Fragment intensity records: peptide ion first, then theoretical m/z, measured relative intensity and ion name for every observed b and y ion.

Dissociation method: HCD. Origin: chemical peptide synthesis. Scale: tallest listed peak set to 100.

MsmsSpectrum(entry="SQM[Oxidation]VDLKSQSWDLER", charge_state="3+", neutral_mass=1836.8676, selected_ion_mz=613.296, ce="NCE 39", peakList=[(175.119, 53, "y1+"), (216.098, 68, "b2+"), (304.162, 11, "y2+"), (363.133, 14, "b3+"), (417.246, 74, "y3+"), (462.202, 1, "b4+"), (532.273, 42, "y4+"), (574.788, 18, "y9++"), (577.229, 1, "b5+"), (631.330, 5, "y10++"), (688.844, 4, "y11++"), (718.352, 31, "y5+"), (738.378, 3, "y12++"), (805.384, 55, "y6+"), (818.408, 1, "b7+"), (933.442, 20, "y7+"), (1020.474, 100, "y8+"), (1148.569, 24, "y9+"), (1261.654, 8, "y10+"), (1376.680, 9, "y11+")])

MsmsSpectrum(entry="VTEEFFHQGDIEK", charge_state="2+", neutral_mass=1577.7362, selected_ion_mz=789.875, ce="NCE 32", peakList=[(147.113, 64, "y1+"), (201.123, 49, "b2+"), (276.155, 33, "y2+"), (330.166, 14, "b3+"), (389.239, 40, "y3+"), (413.706, 13, "y7++"), (459.209, 31, "b4+"), (487.241, 8, "y8++"), (504.266, 9, "y4+"), (560.775, 15, "y9++"), (561.288, 54, "y5+"), (595.759, 4, "b10++"), (606.277, 12, "b5+"), (625.296, 22, "y10++"), (689.346, 54, "y6+"), (689.817, 36, "y11++"), (740.341, 60, "y12++"), (753.345, 6, "b6+"), (826.405, 100, "y7+"), (890.404, 15, "b7+"), (973.474, 68, "y8+"), (1018.463, 14, "b8+"), (1075.484, 5, "b9+"), (1120.542, 54, "y9+"), (1190.511, 37, "b10+"), (1249.585, 26, "y10+"), (1303.595, 13, "b11+"), (1378.627, 32, "y11+"), (1432.638, 14, "b12+"), (1479.675, 9, "y12+")])

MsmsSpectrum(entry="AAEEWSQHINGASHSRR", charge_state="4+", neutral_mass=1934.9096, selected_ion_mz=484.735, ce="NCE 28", peakList=[(143.081, 53, "b2+"), (175.119, 11, "y1+"), (272.124, 11, "b3+"), (321.675, 2, "y5++"), (378.867, 15, "y10+++"), (385.704, 2, "y7++"), (401.167, 6, "b4+"), (421.554, 6, "y11+++"), (442.726, 26, "y8++"), (450.564, 65, "y12+++"), (499.268, 36, "y9++"), (512.591, 100, "y13+++"), (555.605, 55, "y14+++"), (567.797, 67, "y10++"), (598.619, 73, "y15+++"), (622.298, 38, "y16+++"), (631.827, 32, "y11++"), (675.343, 98, "y12++"), (768.382, 50, "y13++"), (832.904, 14, "y14++")])

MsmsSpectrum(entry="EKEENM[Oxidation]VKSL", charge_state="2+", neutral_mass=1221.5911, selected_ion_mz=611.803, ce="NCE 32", peakList=[(132.102, 25, "y1+"), (219.134, 96, "y2+"), (258.145, 15, "b2+"), (347.229, 100, "y3+"), (387.187, 35, "b3+"), (446.297, 21, "y4+"), (502.740, 6, "b8++"), (516.230, 10, "b4+"), (546.255, 45, "b9++"), (547.282, 39, "y9++"), (593.333, 13, "y5+"), (630.273, 7, "b5+"), (707.376, 31, "y6+"), (836.418, 37, "y7+"), (876.377, 39, "b7+"), (965.461, 83, "y8+"), (1004.472, 23, "b8+")])